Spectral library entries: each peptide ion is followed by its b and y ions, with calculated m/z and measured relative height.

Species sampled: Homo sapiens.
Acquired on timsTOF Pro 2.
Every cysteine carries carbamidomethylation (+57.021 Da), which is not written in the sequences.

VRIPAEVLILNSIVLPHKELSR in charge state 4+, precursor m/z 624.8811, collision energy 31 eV
375.235	51	y3
383.235	100	b7^2
385.219	66	y6^2
433.746	54	y7^2
439.777	76	b8^2
490.288	43	y8^2
504.278	15	y4
537.351	16	b5
539.822	37	y9^2
596.364	84	y10^2
632.373	87	y5
639.880	40	y11^2
666.393	36	b6
696.902	73	y12^2
753.444	34	y13^2
765.462	61	b7
769.432	15	y6
809.986	37	y14^2
866.484	98	y7
878.546	84	b8
979.568	81	y8
980.583	40	y17^2
991.630	15	b9
1078.637	46	y9
1191.721	36	y10

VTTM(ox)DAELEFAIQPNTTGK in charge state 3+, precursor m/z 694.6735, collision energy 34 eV
305.182	10	y3
406.230	15	y4
520.273	22	y5
538.790	18	y10^2
564.233	11	b5
617.325	100	y6
635.271	23	b6
659.854	40	y12^2
745.384	16	y7
764.313	14	b7
858.468	34	y8
877.397	33	b8
929.505	20	y9
1006.440	23	b9
1076.573	12	y10
1153.508	5	b10
1205.616	14	y11
1224.545	10	b11

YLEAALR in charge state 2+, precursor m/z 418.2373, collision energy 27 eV
277.155	20	b2
359.240	19	y3
430.277	20	y4
559.320	100	y5
672.404	8	y6

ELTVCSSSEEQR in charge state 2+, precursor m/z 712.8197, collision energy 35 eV
303.178	45	y2
344.182	56	b3
432.220	100	y3
561.263	13	y4
735.327	42	y6
822.359	31	y7
982.389	73	y8
1081.458	81	y9

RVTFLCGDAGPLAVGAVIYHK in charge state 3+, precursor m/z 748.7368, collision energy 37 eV
284.172	27	y2
309.192	49	b5^2
365.716	68	y6^2
443.761	42	y8^2
447.235	68	y3
475.232	48	b8^2
479.279	20	y9^2
504.293	43	b4
539.261	32	b10^2
560.319	22	y4
584.348	47	y11^2
587.787	84	b11^2
612.859	34	y12^2
617.377	49	b5
644.329	44	b12^2
659.388	65	y5
679.848	15	b13^2
729.382	49	b14^2
730.425	29	y6
777.408	56	b6
787.446	100	y7
834.429	29	b7
886.515	23	y8
949.456	65	b8
957.552	83	y9
1020.493	40	b9
1070.636	11	y10
1077.515	70	b10
1167.688	48	y11
1224.710	27	y12
1358.688	26	b13
1457.757	32	b14

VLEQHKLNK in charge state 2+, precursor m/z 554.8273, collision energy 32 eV
261.156	53	y2
374.240	28	y3
470.261	100	b4
502.335	74	y4
607.320	98	b5
639.394	95	y5
735.415	68	b6
767.452	26	y6
848.499	48	b7
896.495	91	y7
962.542	36	b8

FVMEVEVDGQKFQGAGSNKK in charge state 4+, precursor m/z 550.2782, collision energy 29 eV
267.156	75	y5^2
275.208	88	y2
378.185	41	b3
476.283	16	y4
532.796	73	y10^2
533.304	92	y5
604.341	77	y6
606.296	35	b5
625.336	51	y12^2
661.363	75	y7
682.849	63	y13^2
732.384	76	y14^2
735.338	88	b6
789.421	63	y8
796.905	67	y15^2
846.439	100	y16^2
936.490	56	y9
1064.585	13	y10

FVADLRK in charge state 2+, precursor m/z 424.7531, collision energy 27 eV
303.214	18	y2
318.181	17	b3
416.298	100	y3
433.208	15	b4
531.325	9	y4
546.292	9	b5
602.362	55	y5
701.430	31	y6